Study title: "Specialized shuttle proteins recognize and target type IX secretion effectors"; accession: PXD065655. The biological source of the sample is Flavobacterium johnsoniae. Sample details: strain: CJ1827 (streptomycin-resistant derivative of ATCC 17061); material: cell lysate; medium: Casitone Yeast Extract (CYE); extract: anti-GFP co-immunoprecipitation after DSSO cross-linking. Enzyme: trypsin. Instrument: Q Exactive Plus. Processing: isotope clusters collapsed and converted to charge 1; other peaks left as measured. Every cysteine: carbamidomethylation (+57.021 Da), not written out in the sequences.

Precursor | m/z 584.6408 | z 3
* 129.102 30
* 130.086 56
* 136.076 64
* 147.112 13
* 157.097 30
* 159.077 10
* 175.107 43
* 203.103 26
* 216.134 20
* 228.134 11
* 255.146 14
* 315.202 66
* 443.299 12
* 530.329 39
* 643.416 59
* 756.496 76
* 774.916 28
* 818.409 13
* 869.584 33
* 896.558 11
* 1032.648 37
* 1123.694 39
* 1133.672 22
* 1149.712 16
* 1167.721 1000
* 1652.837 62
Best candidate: TTDDGTQ(deam)YLLISKPAK (70%); TTDDGTQYLLISKPAK via the M+1 peak (20%)
Protein: DUF4861 domain-containing protein (Fjoh_3122, A5FF84)
Protein positions: 240-255
Taxon: Flavobacterium johnsoniae
Fragment annotation, taking the likeliest candidate: 147.11: y1, 315.20: y3, 443.30: y4, 530.33: y5, 643.42: y6, 756.50: y7, 869.58: y8, 1032.65: y9, 203.10: b2, 129.10: y1-H2O, 130.09: y1-NH3, 175.11: a2, 136.08: immonium Y